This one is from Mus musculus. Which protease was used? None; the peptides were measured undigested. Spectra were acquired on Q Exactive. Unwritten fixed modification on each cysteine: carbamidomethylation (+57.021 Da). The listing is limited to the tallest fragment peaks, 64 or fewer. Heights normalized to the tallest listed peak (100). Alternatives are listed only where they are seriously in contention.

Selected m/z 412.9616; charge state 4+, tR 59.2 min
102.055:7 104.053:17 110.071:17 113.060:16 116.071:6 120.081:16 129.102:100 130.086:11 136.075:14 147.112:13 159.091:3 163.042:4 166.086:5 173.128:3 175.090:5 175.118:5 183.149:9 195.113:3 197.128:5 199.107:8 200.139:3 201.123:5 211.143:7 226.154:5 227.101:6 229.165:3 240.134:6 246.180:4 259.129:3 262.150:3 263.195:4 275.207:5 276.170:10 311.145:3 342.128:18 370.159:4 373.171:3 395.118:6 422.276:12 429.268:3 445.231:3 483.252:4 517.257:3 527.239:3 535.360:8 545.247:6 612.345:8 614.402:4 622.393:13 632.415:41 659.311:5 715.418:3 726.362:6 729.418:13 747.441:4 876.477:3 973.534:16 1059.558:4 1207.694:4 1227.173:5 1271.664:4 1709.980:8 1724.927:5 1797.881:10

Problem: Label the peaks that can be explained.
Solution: y1 (147.112), y2 (275.207), y3 (422.276), y4 (535.360), y5 (632.415), y6 (747.441), y7 (876.477), y8 (973.534), y1-H2O (129.102), y1-NH3 (130.086), a2 (175.090), PED internal (342.128), KED internal (373.171), Imm-E (102.055), Imm-M (104.053), Imm-F (120.081)

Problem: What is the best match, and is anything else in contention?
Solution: MAKEDTPEDPLFKK (99%)

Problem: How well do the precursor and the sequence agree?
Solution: The error is -0.3 ppm relative to the theoretical m/z of 412.9617.

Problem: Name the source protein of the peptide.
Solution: Dehydrogenase/reductase SDR family member 1 (Dhrs1, Q99L04), residues 205 to 218.

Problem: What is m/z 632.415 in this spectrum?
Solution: The signal at m/z 632.415 corresponds to y5, namely the last 5 residues (PLFKK), charge 1+.

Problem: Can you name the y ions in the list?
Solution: y1, y2, y3, y4, y5, y6, y7 and y8.